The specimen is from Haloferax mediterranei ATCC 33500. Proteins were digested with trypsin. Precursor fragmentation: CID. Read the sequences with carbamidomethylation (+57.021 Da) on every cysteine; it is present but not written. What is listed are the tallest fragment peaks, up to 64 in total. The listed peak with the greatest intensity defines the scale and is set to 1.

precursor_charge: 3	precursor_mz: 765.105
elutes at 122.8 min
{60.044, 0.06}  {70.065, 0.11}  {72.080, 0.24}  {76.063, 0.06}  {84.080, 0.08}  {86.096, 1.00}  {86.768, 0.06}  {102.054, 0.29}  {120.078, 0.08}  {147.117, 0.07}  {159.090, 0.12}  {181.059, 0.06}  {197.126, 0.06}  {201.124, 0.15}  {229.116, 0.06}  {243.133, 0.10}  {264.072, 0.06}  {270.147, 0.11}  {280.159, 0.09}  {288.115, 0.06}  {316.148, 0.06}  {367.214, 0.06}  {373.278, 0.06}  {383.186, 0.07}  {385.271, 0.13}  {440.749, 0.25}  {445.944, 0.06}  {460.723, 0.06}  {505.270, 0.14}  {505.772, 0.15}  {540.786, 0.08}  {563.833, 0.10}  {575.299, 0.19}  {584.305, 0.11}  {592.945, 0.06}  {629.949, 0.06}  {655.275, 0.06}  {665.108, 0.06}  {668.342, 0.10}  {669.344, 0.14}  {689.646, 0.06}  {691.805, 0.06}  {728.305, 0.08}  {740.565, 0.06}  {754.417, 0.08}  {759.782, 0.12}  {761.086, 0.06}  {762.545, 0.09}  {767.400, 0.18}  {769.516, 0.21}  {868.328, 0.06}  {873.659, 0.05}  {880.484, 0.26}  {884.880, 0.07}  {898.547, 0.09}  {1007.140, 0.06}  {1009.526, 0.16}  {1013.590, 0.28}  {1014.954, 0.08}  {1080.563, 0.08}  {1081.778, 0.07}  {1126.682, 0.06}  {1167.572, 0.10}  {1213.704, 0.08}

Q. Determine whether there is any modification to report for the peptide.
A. Yes, record acetylation on the N-terminus.

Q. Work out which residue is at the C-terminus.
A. Lysine [K].

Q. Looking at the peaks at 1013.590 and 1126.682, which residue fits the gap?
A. The match is leucine or isoleucine (L/I): gap 113.092, residue mass 113.084.

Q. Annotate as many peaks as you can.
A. y3 +LLK (373.278); y7 (769.516); y8 +E (898.547); y9 +D (1013.590); y10 +L (1126.682); y10++ (563.833); y11 +S (1213.704); b6 (668.342); b7 +V (767.400); b8 +L (880.484); b8++ (440.749); b9 +E (1009.526); b9++ (505.270); b10 +A (1080.563); b10++ (540.786); b11++ +S (584.305); b11-H2O++ (575.299); a1 (102.054); internal PV (197.126); internal SL (201.124); internal LD (229.116); internal LE (243.133); internal SLD (316.148); S immonium (60.044); P immonium (70.065); V immonium (72.080); K-NH3 immonium (84.080); L/I immonium (86.096); b9++ 13C (505.772)

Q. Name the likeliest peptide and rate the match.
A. [Acetyl]-SGRPLDVLEASLDEPVTVLLK
Probability: 90%

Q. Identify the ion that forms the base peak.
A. The annotation at m/z 86.096 is L/I immonium, which stands for the immonium ion of leucine or isoleucine.

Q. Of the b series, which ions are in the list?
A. b6, b7, b8, b9, b10 and b11.

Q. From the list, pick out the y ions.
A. y3, y7, y8, y9, y10 and y11.